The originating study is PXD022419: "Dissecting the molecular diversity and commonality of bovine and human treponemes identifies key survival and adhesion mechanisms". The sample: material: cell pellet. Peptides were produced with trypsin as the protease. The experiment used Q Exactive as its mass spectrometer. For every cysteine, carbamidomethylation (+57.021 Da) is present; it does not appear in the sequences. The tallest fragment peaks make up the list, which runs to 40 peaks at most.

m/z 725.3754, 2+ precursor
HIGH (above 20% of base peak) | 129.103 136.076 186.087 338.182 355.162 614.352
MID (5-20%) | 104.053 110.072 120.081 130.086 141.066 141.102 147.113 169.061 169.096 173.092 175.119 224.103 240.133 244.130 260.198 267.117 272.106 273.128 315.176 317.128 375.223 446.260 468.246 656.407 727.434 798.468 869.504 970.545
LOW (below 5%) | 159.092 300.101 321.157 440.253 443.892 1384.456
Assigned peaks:
147.113: y1
260.198: y2
375.223: y3
446.260: y4
614.352: y6
727.434: y7
798.468: y8
869.504: y9
970.545: y10
186.087: b2
317.128: b3
129.103: y1-H2O
130.086: y1-NH3
169.061: b2-NH3
300.101: b3-NH3
141.102: internal PA-CO
169.096: internal PA
173.092: internal TA
240.133: internal PAA
244.130: internal TAA
355.162: internal PAAD
468.246: internal PAADL
104.053: Imm-M
136.076: Imm-Y
Proposed sequence: ANMYTAALPAADLK [confident, 99%]
Mods: none | Calculated mass: 1448.7334 Da | Mass error: +2.0 ppm | Intensity explained: 75% | Bond coverage: 11 of 13 | Order taken from the database: A1-N2, P9-A10